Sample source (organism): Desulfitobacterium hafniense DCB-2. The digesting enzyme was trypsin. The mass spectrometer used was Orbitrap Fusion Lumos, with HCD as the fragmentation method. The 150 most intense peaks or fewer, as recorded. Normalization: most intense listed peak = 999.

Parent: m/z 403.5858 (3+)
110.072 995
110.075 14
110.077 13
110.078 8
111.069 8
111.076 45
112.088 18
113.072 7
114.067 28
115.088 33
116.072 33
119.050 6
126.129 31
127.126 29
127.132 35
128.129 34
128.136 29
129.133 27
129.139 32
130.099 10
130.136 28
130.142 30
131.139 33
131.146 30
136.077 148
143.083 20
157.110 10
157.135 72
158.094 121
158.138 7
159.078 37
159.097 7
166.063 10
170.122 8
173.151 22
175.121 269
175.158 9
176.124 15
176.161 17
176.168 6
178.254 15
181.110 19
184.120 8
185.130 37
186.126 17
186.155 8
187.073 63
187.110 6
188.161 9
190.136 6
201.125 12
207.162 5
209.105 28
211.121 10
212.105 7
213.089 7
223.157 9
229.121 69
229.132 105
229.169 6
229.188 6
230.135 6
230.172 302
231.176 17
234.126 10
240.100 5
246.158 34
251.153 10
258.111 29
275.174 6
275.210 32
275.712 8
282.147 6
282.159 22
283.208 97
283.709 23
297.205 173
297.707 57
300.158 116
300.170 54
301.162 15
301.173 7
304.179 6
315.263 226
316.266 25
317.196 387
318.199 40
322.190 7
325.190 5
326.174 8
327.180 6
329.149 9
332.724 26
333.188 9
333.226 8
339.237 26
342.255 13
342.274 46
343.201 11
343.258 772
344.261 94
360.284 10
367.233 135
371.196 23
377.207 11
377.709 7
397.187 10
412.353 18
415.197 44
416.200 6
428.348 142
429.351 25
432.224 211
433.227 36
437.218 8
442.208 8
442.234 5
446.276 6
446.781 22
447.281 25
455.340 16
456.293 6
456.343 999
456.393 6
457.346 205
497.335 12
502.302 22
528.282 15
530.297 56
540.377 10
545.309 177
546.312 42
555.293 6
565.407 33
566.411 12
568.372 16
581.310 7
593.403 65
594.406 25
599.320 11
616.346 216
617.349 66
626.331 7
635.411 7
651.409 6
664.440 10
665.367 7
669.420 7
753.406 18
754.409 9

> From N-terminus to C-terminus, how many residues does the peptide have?
A total of 9 residues.

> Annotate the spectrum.
175.121 y1 +R, 246.158 y2 +A, 317.196 y3 +A, 432.224 y4 +D, 545.309 y5 +L, 616.346 y6 +A, 753.406 y7 +H, 377.207 y7^2+, 343.258 b1 +(+229.16)-L, 456.343 b2 +L, 593.403 b3 +H, 297.205 b3^2+, 664.440 b4 +A, 332.724 b4^2+, 446.781 b6^2+ +LD, 157.110 y1-H2O, 158.094 y1-NH3, 229.132 y2-NH3, 300.170 y3-NH3, 415.197 y4-NH3, 528.282 y5-NH3, 599.320 y6-NH3, 315.263 a1, 428.348 a2, 565.407 a3, 115.088 AA-CO internal, 143.083 AA internal, 157.135 AL-CO internal, 159.078 DA-CO internal, 181.110 HA-CO internal, 185.130 AL internal, 187.073 DA internal, 201.125 LD-CO internal, 209.105 HA internal, 223.157 LH-CO internal, 229.121 LD internal, 251.153 LH internal, 258.111 DAA internal, 300.158 ALD internal, 322.190 LHA internal, 371.196 ALDA internal, 437.218 HALD internal, 110.072 Imm-H, 112.088 Imm-R-NH3, 230.172 tag ion, 126.129 reporter ion, 127.126 reporter ion, 127.132 reporter ion, 128.129 reporter ion, 128.136 reporter ion, 129.133 reporter ion, 129.139 reporter ion, 130.136 reporter ion, 130.142 reporter ion, 131.139 reporter ion, 131.146 reporter ion, 158.138 AL-CO internal iso1, 159.097 y1-NH3 iso1, 176.124 y1 iso1, 230.135 y2-NH3 iso1, 231.176 tag ion iso1, 297.707 b3^2+ iso1, 301.162 ALD internal iso1, 301.173 y3-NH3 iso1, 316.266 a1 iso1, 318.199 y3 iso1, 333.226 b4^2+ iso1, 344.261 b1 iso1, 377.709 y7^2+ iso1, 416.200 y4-NH3 iso1, 429.351 a2 iso1, 433.227 y4 iso1, 447.281 b6^2+ iso1, 457.346 b2 iso1, 546.312 y5 iso1, 566.411 a3 iso1, 594.406 b3 iso1, 617.349 y6 iso1, 754.409 y7 iso1

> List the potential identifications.
1. (+229.16)-LLHALDAAR 99%

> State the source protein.
Aldo/keto reductase (Dhaf_2587, B8FVA5), residues 107 to 115.

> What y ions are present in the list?
y1, y2, y3, y4, y5, y6 and y7.

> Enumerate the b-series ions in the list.
b1, b2, b3, b4 and b6.